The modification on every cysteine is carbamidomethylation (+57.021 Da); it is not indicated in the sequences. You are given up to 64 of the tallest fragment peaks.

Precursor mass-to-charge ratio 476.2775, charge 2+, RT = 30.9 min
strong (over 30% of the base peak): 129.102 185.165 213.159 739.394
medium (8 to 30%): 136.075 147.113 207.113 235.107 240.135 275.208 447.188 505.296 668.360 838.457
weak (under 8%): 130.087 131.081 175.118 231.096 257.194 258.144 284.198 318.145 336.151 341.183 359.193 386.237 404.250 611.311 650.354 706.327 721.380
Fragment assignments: y1 = 147.11, y2 = 275.21, y3 = 404.25, y4 = 505.30, y5 = 668.36, y6 = 739.39, y7 = 838.46, b2 = 213.16, b3 = 284.20, y1-H2O = 129.10, y1-NH3 = 130.09, y3-H2O = 386.24, y5-H2O = 650.35, y6-H2O = 721.38, a2 = 185.17, int(AY-CO) = 207.11, int(TE) = 231.10, int(AY) = 235.11, int(EK-H2O) = 240.14, int(EK) = 258.14, int(TEK-H2O) = 341.18, int(TEK) = 359.19, imm(Y) = 136.08
Match: IVAYTEKK 99%
Chemical formula: C44H74N10O13 | Calculated mass: 950.5437 Da | Precursor error: -3.4 ppm | Intensity explained: 90% | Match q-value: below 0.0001 | Protein's organism: Rattus norvegicus | Measured neutral mass: 950.540 Da

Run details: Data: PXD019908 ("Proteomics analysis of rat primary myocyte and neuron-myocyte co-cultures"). The sample derives from Rattus norvegicus. Peptides were produced with trypsin as the protease. The instrument was Q Exactive.